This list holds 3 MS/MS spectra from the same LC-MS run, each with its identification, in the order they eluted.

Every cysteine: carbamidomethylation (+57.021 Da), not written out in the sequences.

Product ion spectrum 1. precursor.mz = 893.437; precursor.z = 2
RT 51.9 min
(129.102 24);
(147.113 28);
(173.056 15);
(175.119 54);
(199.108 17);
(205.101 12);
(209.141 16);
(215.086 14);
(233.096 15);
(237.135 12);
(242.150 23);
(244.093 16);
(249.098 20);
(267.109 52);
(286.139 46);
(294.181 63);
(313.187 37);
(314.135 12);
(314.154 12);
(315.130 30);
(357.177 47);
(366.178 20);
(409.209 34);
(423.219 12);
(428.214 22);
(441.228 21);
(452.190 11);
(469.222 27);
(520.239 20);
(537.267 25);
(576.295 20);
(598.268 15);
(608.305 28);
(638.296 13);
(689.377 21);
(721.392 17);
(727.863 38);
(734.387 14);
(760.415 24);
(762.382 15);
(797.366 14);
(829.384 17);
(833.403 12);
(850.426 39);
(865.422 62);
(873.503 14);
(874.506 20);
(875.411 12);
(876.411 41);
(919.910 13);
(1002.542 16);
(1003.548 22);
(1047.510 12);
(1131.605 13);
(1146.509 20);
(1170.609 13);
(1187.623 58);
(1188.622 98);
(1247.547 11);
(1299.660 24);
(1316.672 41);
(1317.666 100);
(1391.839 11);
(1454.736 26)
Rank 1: MTVHEGQ(+0.98)ELALGCLAR, 0.98
Peak labels:
| m/z | ion |
|---|---|
| 1317.666 | y12 |
| 1188.622 | y11 |
| 175.119 | y1 |
| 727.863 | y13++ |
| 469.222 | b4 |
| 760.415 | y7 |
| 1299.660 | y12-H2O |
| 242.150 | int. ALG |
| 441.228 | a4 |
| 689.377 | y6 |
| 366.178 | int. VHE |
| 576.295 | y5 |
| 1002.542 | y9 |
| 233.096 | b2 |
| 598.268 | b5 |
| 797.366 | b15-H2O++ |
| 215.086 | b2-H2O |
| 873.503 | y8 |
| 1170.609 | y11-H2O |
| 314.154 | b3-H2O |
| 205.101 | a2 |

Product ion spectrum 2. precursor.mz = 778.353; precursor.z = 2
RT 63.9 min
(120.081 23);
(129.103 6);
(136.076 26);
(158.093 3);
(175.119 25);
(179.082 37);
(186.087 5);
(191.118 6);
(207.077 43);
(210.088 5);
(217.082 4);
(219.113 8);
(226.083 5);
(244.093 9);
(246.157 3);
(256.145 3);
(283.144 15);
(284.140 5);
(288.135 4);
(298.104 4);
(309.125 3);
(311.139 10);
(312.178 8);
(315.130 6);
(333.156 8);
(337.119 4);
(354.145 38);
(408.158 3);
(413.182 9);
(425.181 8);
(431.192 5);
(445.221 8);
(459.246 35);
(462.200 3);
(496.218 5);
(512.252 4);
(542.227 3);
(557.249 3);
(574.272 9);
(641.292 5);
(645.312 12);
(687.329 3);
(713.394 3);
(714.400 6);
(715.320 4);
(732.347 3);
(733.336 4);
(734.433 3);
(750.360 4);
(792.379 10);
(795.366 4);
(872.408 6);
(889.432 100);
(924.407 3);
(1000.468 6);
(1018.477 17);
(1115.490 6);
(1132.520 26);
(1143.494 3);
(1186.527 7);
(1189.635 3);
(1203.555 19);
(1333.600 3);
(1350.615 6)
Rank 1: (+42.01)-YFANEPFADFHR, 0.99
Peak labels:
| m/z | ion |
|---|---|
| 889.432 | y7 |
| 459.246 | y3 |
| 1132.520 | y9 |
| 136.076 | Imm-Y |
| 175.119 | y1 |
| 120.081 | Imm-F |
| 1203.555 | y10 |
| 1018.477 | y8 |
| 645.312 | y5 |
| 792.379 | y6 |
| 244.093 | int. NE |
| 574.272 | y4 |
| 333.156 | int. FAN |
| 445.221 | y7++ |
| 219.113 | int. FA |
| 312.178 | y2 |
| 1186.527 | y10-NH3 |
| 872.408 | y7-NH3 |
| 315.130 | int. ANE |
| 1115.490 | y9-NH3 |
| 191.118 | int. FA-CO |
| 1350.615 | y11 |
| 1000.468 | y8-H2O |
| 431.192 | int. PFAD |
| 186.087 | int. AN |
| 226.083 | int. NE-H2O |
| 715.320 | int. PFADFH |
| 1333.600 | y11-NH3 |
| 462.200 | int. FANE |
| 557.249 | y4-NH3 |
| 158.093 | y1-NH3 |

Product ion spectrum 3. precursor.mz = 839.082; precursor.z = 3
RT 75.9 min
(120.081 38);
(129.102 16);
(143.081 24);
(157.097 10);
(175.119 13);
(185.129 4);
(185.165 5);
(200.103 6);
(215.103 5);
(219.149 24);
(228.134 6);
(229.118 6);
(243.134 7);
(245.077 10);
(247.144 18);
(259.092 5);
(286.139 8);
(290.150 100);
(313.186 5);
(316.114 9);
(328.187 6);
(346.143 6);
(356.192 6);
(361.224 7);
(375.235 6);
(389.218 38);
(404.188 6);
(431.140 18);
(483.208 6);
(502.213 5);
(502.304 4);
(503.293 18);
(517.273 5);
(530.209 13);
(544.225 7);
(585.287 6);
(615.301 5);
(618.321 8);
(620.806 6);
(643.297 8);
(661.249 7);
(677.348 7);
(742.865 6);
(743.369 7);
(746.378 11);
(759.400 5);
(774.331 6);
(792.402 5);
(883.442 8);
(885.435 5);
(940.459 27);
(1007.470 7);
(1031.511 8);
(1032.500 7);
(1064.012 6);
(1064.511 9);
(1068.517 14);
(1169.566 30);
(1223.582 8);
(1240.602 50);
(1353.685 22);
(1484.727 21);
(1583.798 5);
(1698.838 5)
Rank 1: (+43.01)-VFVLDEADVMIATQGHQDQSIR, 0.99
Peak labels:
| m/z | ion |
|---|---|
| 290.150 | b2 |
| 1240.602 | y11 |
| 389.218 | b3 |
| 120.081 | Imm-F |
| 1169.566 | y10 |
| 940.459 | y8 |
| 143.081 | b1 |
| 219.149 | int. FV-CO |
| 1353.685 | y12 |
| 1484.727 | y13 |
| 503.293 | y4 |
| 247.144 | int. FV |
| 431.140 | int. DEAD |
| 1068.517 | y9 |
| 175.119 | y1 |
| 746.378 | b6 |
| 245.077 | int. DE |
| 1064.511 | y19++ isotope |
| 316.114 | int. DEA |
| 618.321 | y5 |
| 286.139 | int. ADV |
| 1223.582 | y11-NH3 |
| 883.442 | y7 |
| 1031.511 | b9 |
| 677.348 | y12++ |
| 1007.470 | y18++ |
| 743.369 | y13++ isotope |
| 361.224 | a3 |
| 375.235 | y3 |
| 346.143 | int. DVM |
| 742.865 | y13++ |
| 1064.012 | y19++ |
| 620.806 | y11++ |
| 229.118 | int. LD |
| 328.187 | int. VLD |
| 585.287 | y10++ |
| 885.435 | b16++ |
| 1583.798 | y14 |
| 792.402 | y14++ |
| 215.103 | int. DV |
| 1698.838 | y15 |
| 502.304 | b4 |
| 185.129 | int. IA |

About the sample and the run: The sample derives from Homo sapiens. Conditions of this sample: clinical group: histologically normal; time: adult; material: CD4+ T cells; extract: basic reversed-phase peptide fractionation; method: basic reversed-phase fractionation, LTQ Orbitrap Elite; fraction: 11. Protease used: trypsin. Fragmentation was carried out by HCD.